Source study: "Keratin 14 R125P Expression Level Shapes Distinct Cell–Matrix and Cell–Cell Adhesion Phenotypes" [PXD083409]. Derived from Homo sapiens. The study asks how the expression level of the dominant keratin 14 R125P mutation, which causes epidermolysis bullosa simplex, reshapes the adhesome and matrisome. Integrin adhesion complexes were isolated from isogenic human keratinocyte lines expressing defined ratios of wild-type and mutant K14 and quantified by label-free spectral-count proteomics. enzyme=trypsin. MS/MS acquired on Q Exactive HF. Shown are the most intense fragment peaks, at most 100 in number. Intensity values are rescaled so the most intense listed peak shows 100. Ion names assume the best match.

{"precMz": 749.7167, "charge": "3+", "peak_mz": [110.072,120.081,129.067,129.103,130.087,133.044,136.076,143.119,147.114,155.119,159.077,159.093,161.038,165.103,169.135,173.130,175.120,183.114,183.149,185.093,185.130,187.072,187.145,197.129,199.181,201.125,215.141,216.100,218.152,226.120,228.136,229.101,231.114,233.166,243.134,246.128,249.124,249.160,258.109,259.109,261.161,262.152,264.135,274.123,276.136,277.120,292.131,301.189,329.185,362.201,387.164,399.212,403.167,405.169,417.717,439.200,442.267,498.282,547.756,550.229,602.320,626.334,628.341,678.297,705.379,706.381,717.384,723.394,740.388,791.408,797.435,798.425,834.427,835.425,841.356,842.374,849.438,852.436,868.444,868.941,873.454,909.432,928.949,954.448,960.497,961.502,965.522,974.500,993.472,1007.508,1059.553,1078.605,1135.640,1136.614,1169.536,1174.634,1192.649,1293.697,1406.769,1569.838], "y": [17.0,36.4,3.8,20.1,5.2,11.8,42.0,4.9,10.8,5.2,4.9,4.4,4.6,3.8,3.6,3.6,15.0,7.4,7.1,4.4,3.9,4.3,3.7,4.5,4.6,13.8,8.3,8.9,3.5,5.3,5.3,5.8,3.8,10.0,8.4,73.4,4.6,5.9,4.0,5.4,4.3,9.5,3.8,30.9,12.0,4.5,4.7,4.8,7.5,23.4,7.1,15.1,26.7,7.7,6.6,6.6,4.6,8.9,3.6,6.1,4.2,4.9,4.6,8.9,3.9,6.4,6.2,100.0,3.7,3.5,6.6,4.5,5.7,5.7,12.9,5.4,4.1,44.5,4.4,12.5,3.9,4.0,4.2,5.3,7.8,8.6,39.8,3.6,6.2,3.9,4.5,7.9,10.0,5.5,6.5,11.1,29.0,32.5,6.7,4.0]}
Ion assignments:
| m/z | ion |
|---|---|
| 723.394 | y(6) |
| 246.128 | a(2) |
| 852.436 | y(7) |
| 136.076 | Y immonium |
| 965.522 | y(8) |
| 120.081 | F immonium |
| 1293.697 | y(12) |
| 274.123 | b(2) |
| 1192.649 | y(11) |
| 403.167 | b(3) |
| 362.201 | y(6)++ |
| 110.072 | H immonium |
| 399.212 | y(3) |
| 175.120 | y(1) |
| 841.356 | b(6) |
| 276.136 | internal FQ |
| 133.044 | a(1) |
| 1174.634 | y(11)-H2O |
| 262.152 | y(2) |
| 216.100 | internal TGG |
| 498.282 | y(4) |
| 678.297 | b(5) |
| 243.134 | internal LE |
| 215.141 | internal LT |
| 1078.605 | y(9) |
| 329.185 | internal LTGG |
| 1406.769 | y(13) |
| 417.717 | y(7)-H2O++ |
| 439.200 | internal FQY |
| 1169.536 | b(10) |
| 835.425 | y(7)-H2O 13C |
| 834.427 | y(7)-H2O |
| 259.109 | internal EF-H2O |
| 228.136 | internal QV |
| 226.120 | internal PQ |
| 954.448 | b(7) |
| 626.334 | y(5) |
| 159.077 | internal TG |
| 292.131 | internal QY |
| 249.124 | internal EF-CO |
| 197.129 | internal LT-H2O |
| 277.120 | internal EF |
| 1569.838 | y(14) |
| 705.379 | y(6)-H2O |
| 264.135 | internal QY-CO |
| 187.145 | internal LT-CO |
Peptide matches:
  C[Carbamidomethyl]LEFQYLTGGLIEPQVHSR: firm
Modified residues: carbamidomethylation on C1
Formula: C100H155N27O30S
Calculated monoisotopic mass: 2246.1154 Da
Mass error: +5.7 ppm
Backbone bonds with an ion: 15 of 18
From protein: Isoform 3 of Dystonin (DST, Q03001-3)
Position in protein: 2555-2573
Organism: Homo sapiens
Stretches of unproven order: C1-L2, F4-Q5